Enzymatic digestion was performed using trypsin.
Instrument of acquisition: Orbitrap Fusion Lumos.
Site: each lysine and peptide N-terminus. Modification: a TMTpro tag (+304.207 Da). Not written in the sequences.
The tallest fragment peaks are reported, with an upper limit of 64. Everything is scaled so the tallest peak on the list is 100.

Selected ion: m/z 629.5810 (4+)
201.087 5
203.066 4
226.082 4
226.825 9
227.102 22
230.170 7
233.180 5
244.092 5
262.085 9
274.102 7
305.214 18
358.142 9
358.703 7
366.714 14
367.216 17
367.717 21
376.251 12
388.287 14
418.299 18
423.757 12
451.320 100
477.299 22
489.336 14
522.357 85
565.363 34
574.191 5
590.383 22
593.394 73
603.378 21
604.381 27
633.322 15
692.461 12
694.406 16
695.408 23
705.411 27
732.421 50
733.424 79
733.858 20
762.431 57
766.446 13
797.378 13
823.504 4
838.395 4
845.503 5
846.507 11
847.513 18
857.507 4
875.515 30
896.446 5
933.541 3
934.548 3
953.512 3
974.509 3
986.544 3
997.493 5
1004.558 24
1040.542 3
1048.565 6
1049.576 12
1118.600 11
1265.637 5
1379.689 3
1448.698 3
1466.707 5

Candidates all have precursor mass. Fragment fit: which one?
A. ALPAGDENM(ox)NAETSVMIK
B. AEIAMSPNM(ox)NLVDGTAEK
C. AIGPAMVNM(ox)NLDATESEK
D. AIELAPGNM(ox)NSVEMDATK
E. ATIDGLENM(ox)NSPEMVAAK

Answer: E, ATIDGLENM(ox)NSPEMVAAK.

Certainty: secure, 99%
Peak annotations: y1 at 451.320; y2 at 522.357; y3 at 593.394; y4 at 692.461; y5 at 823.504; b1 at 376.251; b2 at 477.299; b3 at 590.383; b4 at 705.411; b5 at 762.431; b6 at 875.515; b7 at 1004.558; b8 at 1118.600; b9 at 1265.637; b10 at 1379.689; b11 at 1466.707; b6-H2O at 857.507; b7-H2O at 986.544; b11-H2O at 1448.698; internal EN-H2O at 226.082; internal PE at 227.102; internal EN at 244.092; internal NM(ox) at 262.085; internal PEM at 358.142; tag ion at 305.214